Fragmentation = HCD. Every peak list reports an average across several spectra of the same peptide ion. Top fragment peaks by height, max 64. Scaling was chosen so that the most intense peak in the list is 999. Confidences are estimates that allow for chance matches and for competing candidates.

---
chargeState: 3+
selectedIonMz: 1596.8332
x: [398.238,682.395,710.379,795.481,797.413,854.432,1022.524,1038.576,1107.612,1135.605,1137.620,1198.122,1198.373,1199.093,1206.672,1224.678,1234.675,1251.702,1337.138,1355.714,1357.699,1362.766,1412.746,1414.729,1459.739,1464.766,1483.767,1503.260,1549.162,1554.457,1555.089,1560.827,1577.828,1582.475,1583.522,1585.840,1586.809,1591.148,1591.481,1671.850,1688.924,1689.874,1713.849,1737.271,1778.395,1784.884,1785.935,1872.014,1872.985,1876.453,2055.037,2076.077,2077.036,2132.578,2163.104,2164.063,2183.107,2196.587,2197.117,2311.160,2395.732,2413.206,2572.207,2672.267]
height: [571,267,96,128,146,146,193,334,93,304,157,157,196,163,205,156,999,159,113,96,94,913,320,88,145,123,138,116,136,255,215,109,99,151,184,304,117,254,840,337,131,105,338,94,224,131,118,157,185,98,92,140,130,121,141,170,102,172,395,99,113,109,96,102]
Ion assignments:
398.238 → y4
682.395 → y6
795.481 → y7
1038.576 → y9
1224.678 → y11
1355.714 → y12
1412.746 → y13
1483.767 → y14
1671.850 → y16
2076.077 → y20
2163.104 → y21
2672.267 → y25
1713.849 → y32(2+)
710.379 → b6
797.413 → b7
854.432 → b8
1022.524 → b10
1135.605 → b11
1234.675 → b12
1362.766 → b13
1688.924 → b16
1206.672 → y11-H2O
1107.612 → a11
1591.148 → precursor-NH3(3+)
1591.481 → precursor-NH3(3+) iso1
Sequences that fit: {"Q(-17.03)VTLRESGPALVKPTQTLTLTC(+57.02)TFSGFSLSTAGMSVGWIRQPPGK": "99%"}
Mods: cyclisation to pyroglutamate on Q1 and carbamidomethylation on C22
Intensity explained: 56%
Bond coverage: 20 of 44
Order taken from the database: Q1-E6, P9-A10, P14-Q16, T17-L20, T21-F24, G26-L29, S30-T31, S35-V36, G37-W38, R40-Q41, P42-K45